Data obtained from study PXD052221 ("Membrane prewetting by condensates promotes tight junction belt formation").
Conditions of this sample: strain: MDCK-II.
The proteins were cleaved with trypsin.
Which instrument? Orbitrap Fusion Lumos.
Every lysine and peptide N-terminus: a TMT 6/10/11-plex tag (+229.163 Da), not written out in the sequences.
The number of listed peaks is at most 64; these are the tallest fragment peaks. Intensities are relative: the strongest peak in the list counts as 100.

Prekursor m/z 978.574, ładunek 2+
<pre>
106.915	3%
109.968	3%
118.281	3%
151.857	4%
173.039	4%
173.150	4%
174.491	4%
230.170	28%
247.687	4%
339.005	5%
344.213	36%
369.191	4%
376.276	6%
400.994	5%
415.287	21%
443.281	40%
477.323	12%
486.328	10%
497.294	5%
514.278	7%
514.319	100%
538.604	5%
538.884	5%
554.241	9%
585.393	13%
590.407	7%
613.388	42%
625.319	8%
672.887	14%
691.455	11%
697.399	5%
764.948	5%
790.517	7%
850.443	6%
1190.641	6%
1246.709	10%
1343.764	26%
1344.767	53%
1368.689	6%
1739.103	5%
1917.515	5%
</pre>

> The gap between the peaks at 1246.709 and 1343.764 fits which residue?
gap=97.055; residue=proline (P); residue mass=97.053

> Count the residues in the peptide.
The peptide is 14 residues long.

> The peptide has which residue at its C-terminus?
K = lysine.

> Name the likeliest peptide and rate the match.
NVAVPPETEVTLTK
Reliability: near certain, 99%
Competing matches: none

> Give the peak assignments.
230.17 = tag ion, 344.21 = b1, 376.28 = y1, 415.29 = a2, 443.28 = b2, 477.32 = y2, 486.33 = a3, 497.29 = b3-NH3, 514.32 = b3, 585.39 = a4, 590.41 = y3, 613.39 = b4, 691.46 = y4, 790.52 = y5, 1246.71 = y9, 1343.76 = y10

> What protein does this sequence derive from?
Microtubule-associated protein (MAP4, A0A8C0P3H4), residues 625 to 638.

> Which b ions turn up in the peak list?
b1, b2, b3 and b4.